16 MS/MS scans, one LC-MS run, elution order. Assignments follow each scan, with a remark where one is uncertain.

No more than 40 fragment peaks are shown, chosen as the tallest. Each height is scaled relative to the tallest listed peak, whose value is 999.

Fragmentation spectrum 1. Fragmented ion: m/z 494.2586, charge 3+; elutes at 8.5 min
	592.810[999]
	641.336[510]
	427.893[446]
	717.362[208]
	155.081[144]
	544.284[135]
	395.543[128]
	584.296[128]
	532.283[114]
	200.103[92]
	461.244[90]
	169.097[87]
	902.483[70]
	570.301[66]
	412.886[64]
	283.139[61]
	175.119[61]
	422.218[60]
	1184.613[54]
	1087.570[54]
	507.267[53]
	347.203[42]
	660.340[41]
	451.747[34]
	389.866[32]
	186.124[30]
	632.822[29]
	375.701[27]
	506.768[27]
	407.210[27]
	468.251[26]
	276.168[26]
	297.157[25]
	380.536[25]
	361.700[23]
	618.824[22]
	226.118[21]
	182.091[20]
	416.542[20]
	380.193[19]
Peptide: GAAPPGQK[+57.0215]GQANATR
ID confidence: 0.90
Modified residues: carbamidomethylation on K8
Molecular formula: C60H101N23O21
Theoretical neutral mass: 1479.7542 Da
Cleavages seen: 11 of 14
Order not shown by the fragments: G1-A3, G6-Q7
Peak identities: y11 2+ 592.810; y12 2+ 641.336; y12 3+ 427.893; y7 717.362; int(PG) 155.081; y10 2+ 544.284; y11-NH3 2+ 584.296; y5 532.283; b3 200.103; y4 461.244; int(AP) 169.097; y8 902.483; int(PGQ) 283.139; y1 175.119; y11 1184.613; y3 347.203; y6 660.340; y8 2+ 451.747; y12-NH3 2+ 632.822; y9-H2O 2+ 506.768; y2 276.168; b4 297.157; b3-H2O 182.091; int(PPGQ) 380.193

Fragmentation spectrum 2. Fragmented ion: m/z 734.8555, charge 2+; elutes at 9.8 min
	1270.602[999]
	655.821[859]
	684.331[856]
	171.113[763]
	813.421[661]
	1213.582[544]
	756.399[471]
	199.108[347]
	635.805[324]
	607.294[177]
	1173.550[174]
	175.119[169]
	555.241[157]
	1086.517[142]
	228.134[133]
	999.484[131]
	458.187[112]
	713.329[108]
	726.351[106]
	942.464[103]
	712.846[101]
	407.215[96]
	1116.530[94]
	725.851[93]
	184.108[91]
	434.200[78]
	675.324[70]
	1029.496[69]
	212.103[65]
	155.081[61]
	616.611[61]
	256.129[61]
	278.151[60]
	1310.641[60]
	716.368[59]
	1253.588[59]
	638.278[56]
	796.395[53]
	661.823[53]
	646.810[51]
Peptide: TPPSSGEPPK[+57.0215]SGDR
ID confidence: 0.65
Alternatives: TPPSSGEPPKSGD[+57.0215]R [0.05]; something unlisted [0.30]
Peak identities under the best match: y12 1270.602; y13 2+ 684.331; a2 171.113; y7 813.421; b2 199.108; y12 2+ 635.805; y11 1173.550; y1 175.119; int(PPSSGE) 555.241; y10 1086.517; y9 999.484; int(PSSGE) 458.187; precursor-H2O 2+ iso1 726.351; y8 942.464; y7 2+ 407.215; precursor-H2O 2+ 725.851; y4 434.200; y13-H2O 2+ 675.324; b3-H2O 278.151; y6 716.368; b7-H2O 638.278; y7-NH3 796.395

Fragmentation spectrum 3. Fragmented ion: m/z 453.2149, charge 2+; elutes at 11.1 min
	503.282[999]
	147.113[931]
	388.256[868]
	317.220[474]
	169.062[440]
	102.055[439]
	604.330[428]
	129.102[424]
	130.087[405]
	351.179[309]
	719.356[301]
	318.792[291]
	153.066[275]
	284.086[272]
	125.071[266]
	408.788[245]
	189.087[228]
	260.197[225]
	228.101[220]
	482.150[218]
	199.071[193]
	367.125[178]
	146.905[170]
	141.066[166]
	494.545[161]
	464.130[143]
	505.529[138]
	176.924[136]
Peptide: EGDTDAGLK
ID confidence: 0.99
Modified residues: none
Molecular formula: C36H60N10O17
Theoretical neutral mass: 904.4138 Da
Cleavages seen: 7 of 8
Order not shown by the fragments: E1-G2
Peak identities: y5 503.282; y1 147.113; y4 388.256; y3 317.220; b2-H2O 169.062; a1 102.055; y6 604.330; y1-H2O 129.102; y1-NH3 130.087; y7-H2O 2+ 351.179; y7 719.356; b3-H2O 284.086; y2 260.197

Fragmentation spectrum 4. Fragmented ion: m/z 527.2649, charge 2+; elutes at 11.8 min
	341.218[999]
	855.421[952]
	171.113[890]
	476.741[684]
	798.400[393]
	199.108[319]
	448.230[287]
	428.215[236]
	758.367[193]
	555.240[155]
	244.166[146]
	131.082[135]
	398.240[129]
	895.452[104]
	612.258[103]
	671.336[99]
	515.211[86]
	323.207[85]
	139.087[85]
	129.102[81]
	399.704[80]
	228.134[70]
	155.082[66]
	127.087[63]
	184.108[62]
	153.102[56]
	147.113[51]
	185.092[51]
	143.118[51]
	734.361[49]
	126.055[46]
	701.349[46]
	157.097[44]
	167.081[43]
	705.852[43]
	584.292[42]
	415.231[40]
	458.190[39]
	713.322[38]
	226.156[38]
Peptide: TPPSSGE[+57.0215]PPK
ID confidence: 0.70
Alternatives: something unlisted [0.30]
Peak identities: y3 341.218; y8 855.421; a2 171.113; y9 2+ 476.741; b2 199.108; y8 2+ 428.215; y7 758.367; y2 244.166; int(PPSSGE[+57.0215]) 612.258; y6 671.336; int(PSSGE[+57.0215]) 515.211; y3-H2O 323.207; y1-H2O 129.102; y1 147.113; int(PS) 185.092; int(PS-CO) 157.097; int(PS-H2O) 167.081; y2-H2O 226.156

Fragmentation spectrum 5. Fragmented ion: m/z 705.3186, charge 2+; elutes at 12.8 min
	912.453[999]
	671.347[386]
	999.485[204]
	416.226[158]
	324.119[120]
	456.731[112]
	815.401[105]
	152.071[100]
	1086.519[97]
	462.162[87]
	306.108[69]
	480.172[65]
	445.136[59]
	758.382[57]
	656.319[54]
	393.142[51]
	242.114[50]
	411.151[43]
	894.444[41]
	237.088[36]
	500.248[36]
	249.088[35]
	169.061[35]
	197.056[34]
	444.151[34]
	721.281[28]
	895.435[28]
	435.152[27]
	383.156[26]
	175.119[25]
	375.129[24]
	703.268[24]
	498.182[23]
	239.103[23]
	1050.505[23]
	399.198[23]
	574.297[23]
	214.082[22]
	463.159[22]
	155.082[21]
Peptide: unknown

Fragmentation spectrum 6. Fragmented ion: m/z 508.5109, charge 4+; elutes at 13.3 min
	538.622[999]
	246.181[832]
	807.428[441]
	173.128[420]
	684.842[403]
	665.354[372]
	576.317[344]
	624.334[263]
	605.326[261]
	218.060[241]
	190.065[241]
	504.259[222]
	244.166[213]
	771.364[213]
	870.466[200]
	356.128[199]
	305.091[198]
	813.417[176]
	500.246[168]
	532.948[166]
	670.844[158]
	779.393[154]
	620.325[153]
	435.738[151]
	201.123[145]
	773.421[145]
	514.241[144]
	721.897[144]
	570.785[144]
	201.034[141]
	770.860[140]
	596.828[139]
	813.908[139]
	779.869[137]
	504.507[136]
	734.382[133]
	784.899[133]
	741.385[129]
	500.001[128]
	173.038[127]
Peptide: C[+57.0215]GSLGNIHH[+57.0215]KPGGGQVEVK
ID confidence: 0.35
Alternatives: C[+57.0215]GSLGNIHHK[+57.0215]PGGGQVEVK [0.30]; C[+57.0215]GSLGNIH[+57.0215]HKPGGGQVEVK [0.10]; something unlisted [0.25]
Peak identities under the best match: y15 3+ 538.622; y2 246.181; y15 2+ 807.428; int(SL-CO) 173.128; y12 2+ 665.354; y16 3+ 576.317; y18 3+ 624.334; y17 3+ 605.326; b2 218.060; a2 190.065; precursor-NH3 4+ 504.259; b15-NH3 2+ iso1 771.364; y9 870.466; b3 305.091; y9 2+ 435.738; int(SL) 201.123; y8 773.421; y13 2+ 721.897; b15-NH3 2+ 770.860; y11 2+ 596.828; precursor-NH3 4+ iso1 504.507

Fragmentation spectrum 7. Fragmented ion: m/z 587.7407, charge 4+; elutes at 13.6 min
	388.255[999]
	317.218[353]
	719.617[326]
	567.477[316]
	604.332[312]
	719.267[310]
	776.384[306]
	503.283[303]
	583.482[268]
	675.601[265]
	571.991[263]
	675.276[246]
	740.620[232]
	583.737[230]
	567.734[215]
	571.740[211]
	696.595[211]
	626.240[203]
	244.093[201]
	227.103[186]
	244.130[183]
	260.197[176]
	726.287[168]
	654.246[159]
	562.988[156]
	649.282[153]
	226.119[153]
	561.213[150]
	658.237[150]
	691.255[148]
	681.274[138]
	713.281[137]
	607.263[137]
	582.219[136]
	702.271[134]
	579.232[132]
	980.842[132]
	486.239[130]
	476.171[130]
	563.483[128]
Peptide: no peptide assigned

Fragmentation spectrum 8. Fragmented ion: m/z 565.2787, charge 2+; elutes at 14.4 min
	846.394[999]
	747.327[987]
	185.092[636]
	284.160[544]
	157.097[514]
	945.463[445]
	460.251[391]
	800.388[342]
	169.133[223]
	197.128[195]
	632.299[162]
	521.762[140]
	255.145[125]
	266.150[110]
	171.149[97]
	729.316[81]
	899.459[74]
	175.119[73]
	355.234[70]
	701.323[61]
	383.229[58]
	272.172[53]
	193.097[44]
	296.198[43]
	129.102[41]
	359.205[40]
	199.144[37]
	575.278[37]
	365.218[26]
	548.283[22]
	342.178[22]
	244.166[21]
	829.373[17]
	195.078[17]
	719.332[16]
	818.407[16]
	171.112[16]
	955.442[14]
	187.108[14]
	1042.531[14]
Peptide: SPVVS[+27.9949]GDTSPR
ID confidence: 0.90
Modified residues: formylation on S5
Molecular formula: C46H76N14O19
Theoretical neutral mass: 1128.5411 Da
Cleavages seen: 10 of 10
Order not shown by the fragments: none
Peak identities: y8 846.394; y7 747.327; b2 185.092; b3 284.160; a2 157.097; y9 945.463; y4 460.251; int(PV-CO) 169.133; int(PV) 197.128; y6 632.299; y10 2+ 521.762; y2-NH3 255.145; b3-H2O 266.150; int(VV-CO) 171.149; y7-H2O 729.316; y1 175.119; a4 355.234; b4 383.229; y2 272.172; int(PVV) 296.198; y3 359.205; int(VV) 199.144; y5 575.278; b4-H2O 365.218; y3-NH3 342.178; y8-NH3 829.373; b10 955.442

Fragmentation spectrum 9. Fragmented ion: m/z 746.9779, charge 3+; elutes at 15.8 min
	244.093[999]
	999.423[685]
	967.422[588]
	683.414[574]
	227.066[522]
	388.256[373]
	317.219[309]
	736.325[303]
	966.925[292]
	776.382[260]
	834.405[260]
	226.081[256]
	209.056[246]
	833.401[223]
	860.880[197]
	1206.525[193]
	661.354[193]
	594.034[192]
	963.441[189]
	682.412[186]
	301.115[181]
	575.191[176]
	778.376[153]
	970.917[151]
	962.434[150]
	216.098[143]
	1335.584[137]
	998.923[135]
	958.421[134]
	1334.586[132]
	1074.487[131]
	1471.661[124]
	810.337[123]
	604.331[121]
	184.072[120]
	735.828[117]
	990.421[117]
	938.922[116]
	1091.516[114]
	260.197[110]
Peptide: DQGGYTM[+15.9949]HQDQEGD[+57.0215]TDAGLK
ID confidence: 0.40
Alternatives: DQGGYTM[+15.9949]HQDQEGDTD[+57.0215]AGLK [0.30]; something unlisted [0.30]
Peak identities under the best match: b2 244.093; b2-NH3 227.066; y4 388.256; y3 317.219; y7 776.382; b2-H2O 226.081; y8 833.401; b3 301.115; a2 216.098; y6 604.331; y13 2+ 735.828; y2 260.197

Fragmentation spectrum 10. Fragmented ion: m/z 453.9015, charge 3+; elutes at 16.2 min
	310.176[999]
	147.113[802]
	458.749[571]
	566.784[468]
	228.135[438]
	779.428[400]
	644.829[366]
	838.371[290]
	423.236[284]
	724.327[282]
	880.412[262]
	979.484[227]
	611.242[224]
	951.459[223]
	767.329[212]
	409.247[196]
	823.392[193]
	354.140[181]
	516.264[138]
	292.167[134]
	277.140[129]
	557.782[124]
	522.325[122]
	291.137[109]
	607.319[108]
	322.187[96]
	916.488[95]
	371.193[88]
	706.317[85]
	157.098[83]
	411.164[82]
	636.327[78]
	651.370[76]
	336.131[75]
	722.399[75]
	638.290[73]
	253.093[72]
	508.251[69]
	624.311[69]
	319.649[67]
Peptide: AK[+27.9949]TDHGAEIVYK
ID confidence: 0.85
Alternatives: [+27.9949]-AKTDHGAEIVYK [0.05]
Modified residues: formylation on K2
Molecular formula: C60H94N16O20
Theoretical neutral mass: 1358.6830 Da
Cleavages seen: 11 of 11
Order not shown by the fragments: none
Peak identities under the best match: y2 310.176; y1 147.113; y8 2+ 458.749; y10 2+ 566.784; b2 228.135; y7 779.428; y11 2+ 644.829; b8 838.371; b9 951.459; y3 409.247; int(TDH) 354.140; y9 2+ 516.264; y2-H2O 292.167; y10-H2O 2+ 557.782; y4 522.325; b5 2+ 291.137; y8 916.488; int(GAEI) 371.193; int(TDHG) 411.164; y5 651.370; int(TDH-H2O) 336.131; y6 722.399; b6 638.290; int(DH) 253.093; b6 2+ 319.649

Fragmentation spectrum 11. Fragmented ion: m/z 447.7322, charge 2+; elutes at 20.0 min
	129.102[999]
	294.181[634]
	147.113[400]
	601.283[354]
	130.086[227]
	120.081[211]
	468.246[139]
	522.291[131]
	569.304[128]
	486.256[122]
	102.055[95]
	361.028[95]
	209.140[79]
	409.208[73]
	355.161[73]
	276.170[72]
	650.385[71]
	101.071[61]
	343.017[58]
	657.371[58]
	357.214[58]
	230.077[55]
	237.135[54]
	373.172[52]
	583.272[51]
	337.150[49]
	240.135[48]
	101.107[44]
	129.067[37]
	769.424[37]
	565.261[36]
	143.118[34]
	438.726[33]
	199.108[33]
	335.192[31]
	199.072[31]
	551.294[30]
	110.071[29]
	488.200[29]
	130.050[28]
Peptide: [+27.9949]-SEKLDFK
ID confidence: 0.85
Alternatives: something unlisted [0.15]
Modified residues: formylation on the N-terminus
Molecular formula: C40H63N9O14
Theoretical neutral mass: 893.4494 Da
Cleavages seen: 5 of 6
Order not shown by the fragments: S1-E2
Peak identities: y1-H2O 129.102; y2 294.181; y1 147.113; b5 601.283; y1-NH3 130.086; imm(F) 120.081; b4-H2O 468.246; y4 522.291; b4 486.256; imm(E) 102.055; y3 409.208; b3-H2O 355.161; y2-H2O 276.170; y5 650.385; int(KLD) 357.214; b3 373.172; b5-H2O 583.272; imm(K) 101.107; precursor-H2O 2+ 438.726

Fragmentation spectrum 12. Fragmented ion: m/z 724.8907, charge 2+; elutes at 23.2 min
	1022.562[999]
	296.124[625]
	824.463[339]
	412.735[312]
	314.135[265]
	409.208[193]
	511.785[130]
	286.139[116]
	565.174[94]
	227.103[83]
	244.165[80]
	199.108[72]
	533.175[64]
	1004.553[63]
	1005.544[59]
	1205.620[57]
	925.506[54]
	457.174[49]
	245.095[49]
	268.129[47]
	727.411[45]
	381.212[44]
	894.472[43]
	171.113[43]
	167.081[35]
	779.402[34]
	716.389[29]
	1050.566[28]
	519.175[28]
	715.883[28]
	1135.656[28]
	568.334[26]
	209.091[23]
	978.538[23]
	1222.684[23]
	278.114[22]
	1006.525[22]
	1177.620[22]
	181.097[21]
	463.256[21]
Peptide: [+27.9949]-TPSLPTPPTREPK
ID confidence: 0.85
Alternatives: something unlisted [0.15]
Modified residues: formylation on the N-terminus
Molecular formula: C64H105N17O21
Theoretical neutral mass: 1447.7671 Da
Cleavages seen: 7 of 12
Order not shown by the fragments: T1-P2, P8-E11, P12-K13
Peak identities: y9 1022.562; b3-H2O 296.124; y7 824.463; y7 2+ 412.735; b3 314.135; b4-H2O 409.208; y9 2+ 511.785; a3 286.139; b2 227.103; y2 244.165; a2 199.108; y9-H2O 1004.553; y9-NH3 1005.544; b11 1205.620; y8 925.506; y6 727.411; precursor-H2O 2+ iso1 716.389; precursor-H2O 2+ 715.883; y10 1135.656; b2-H2O 209.091; y11 1222.684; a11 1177.620; y8 2+ 463.256

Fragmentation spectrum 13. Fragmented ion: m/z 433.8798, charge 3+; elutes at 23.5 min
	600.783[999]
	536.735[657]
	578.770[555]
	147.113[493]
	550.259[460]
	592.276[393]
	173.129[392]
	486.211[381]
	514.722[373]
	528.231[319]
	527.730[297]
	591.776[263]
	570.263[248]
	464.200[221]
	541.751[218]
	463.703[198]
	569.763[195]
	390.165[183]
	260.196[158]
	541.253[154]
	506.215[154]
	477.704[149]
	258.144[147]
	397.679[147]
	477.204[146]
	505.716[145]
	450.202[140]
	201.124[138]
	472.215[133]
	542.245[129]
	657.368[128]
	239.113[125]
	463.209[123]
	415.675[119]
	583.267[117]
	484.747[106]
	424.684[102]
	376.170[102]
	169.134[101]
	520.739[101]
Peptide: none found

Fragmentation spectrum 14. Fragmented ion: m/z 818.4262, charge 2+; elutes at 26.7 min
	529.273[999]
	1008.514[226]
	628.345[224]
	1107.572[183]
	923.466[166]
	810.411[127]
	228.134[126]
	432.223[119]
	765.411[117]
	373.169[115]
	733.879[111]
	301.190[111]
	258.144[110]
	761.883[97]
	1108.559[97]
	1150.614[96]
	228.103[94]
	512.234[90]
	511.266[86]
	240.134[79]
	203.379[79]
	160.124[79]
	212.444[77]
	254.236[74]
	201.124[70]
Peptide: IGSLDNITH[+57.0215]VPGGGNK
ID confidence: 0.35
Alternatives: something unlisted [0.65]
Peak identities: y6 529.273; b9 1008.514; y7 628.345; b10 1107.572; y9 923.466; int(NI) 228.134; y5 432.223; int(GSLD) 373.169; b3 258.144; y15 2+ 761.883; y11 1150.614; b3-H2O 240.134; int(SL) 201.124

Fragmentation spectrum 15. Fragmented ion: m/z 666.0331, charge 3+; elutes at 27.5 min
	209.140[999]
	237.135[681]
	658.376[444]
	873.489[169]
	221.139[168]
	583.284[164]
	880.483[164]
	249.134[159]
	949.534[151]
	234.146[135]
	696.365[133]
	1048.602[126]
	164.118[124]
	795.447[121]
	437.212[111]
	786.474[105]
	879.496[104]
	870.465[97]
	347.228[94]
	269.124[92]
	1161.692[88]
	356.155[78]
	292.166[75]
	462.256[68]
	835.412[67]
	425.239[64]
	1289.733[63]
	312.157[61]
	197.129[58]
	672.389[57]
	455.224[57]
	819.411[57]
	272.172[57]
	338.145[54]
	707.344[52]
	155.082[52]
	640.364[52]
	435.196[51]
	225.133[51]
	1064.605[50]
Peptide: HVP[+15.9949]GGGSVQIVYKPVDLSK
ID confidence: 0.70
Alternatives: something unlisted [0.30]
Peak identities: a2 209.140; b2 237.135; y6 658.376; y17 2+ 880.483; y8 949.534; y2 234.146; y9 1048.602; y15 2+ 795.447; y7 786.474; y3 347.228; y10 1161.692; int(YK) 292.166; y4 462.256; b9 835.412; int(PVDL) 425.239; y11 1289.733; int(PVD) 312.157; int(PV) 197.129; b8 707.344; y6-H2O 640.364

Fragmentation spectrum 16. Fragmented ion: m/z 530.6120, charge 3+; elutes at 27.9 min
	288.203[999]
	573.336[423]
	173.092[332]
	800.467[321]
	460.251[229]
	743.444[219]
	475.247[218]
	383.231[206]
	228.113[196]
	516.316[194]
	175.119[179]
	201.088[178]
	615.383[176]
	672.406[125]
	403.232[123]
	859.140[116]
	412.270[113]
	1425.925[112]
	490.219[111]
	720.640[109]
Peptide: AEISM[+15.9949]LEGAVLD[+57.0215]IR
ID confidence: 0.70
Alternatives: something unlisted [0.30]
Peak identities: y2 288.203; y4 573.336; a2 173.092; y7 800.467; y3 460.251; y6 743.444; y1 175.119; b2 201.088; y5 672.406

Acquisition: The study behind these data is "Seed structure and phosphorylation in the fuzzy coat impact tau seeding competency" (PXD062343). Organism of origin: Homo sapiens. In vitro kinase reaction (2.5 h, 30 °C); SDS-PAGE band excised, reduced, alkylated, in-gel trypsin digest; nano C18 LC (30 min gradient) on Orbitrap Exploris 480, DDA with HCD; phosphosite search with Proteome Discoverer. Peptides were generated by digestion with trypsin. The fragmentation method was HCD, and the measurements were made on Orbitrap Exploris 480.